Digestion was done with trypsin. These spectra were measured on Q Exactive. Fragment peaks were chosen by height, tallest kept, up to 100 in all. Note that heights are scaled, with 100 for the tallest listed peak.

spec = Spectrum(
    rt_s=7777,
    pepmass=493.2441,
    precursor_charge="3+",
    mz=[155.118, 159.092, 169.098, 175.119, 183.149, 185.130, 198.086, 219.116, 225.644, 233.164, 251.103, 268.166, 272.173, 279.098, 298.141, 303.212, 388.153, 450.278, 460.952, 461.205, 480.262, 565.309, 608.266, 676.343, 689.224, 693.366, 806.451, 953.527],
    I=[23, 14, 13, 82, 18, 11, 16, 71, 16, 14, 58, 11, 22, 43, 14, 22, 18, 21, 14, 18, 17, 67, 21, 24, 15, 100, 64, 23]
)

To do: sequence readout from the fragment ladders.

Given a precursor m/z of 493.2441 and a charge of 3+, the neutral mass equals 1476.710 Da.

With water plus a proton (19.018) as the starting point, the y ladder from the C-terminus reads:
y1 175.119: +156.101 = R
y2 303.212: +128.093 = K
y3 450.278: +147.066 = F
y4 565.309: +115.031 = D
y5 693.366: +128.057 = Q
y6 806.451: +113.085 = L/I
y7 953.527: +147.076 = F
Delta (MH+ - last y): 524.19 = an unassigned stretch

From these steps alone: <gap 524.19>FLQDFKR. L is written for L/I.

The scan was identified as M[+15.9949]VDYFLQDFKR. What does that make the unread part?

M[+15.9949]VDY accounts for the 524.19 gap (calc. 524.194).
Total: 1476.707 Da calculated, 1476.710 Da from the precursor.

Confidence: 99%
Fragment matches: 175.12 (y1+), 219.12 (a2+), 225.64 (y3++), 251.10 (int. DY-CO), 279.10 (int. DY), 298.14 (b3-CH4SO+), 303.21 (y2+), 450.28 (y3+), 461.21 (b4-CH4SO+), 565.31 (y4+), 608.27 (b5-CH4SO+), 676.34 (y5-NH3+), 693.37 (y5+), 806.45 (y6+), 953.53 (y7+)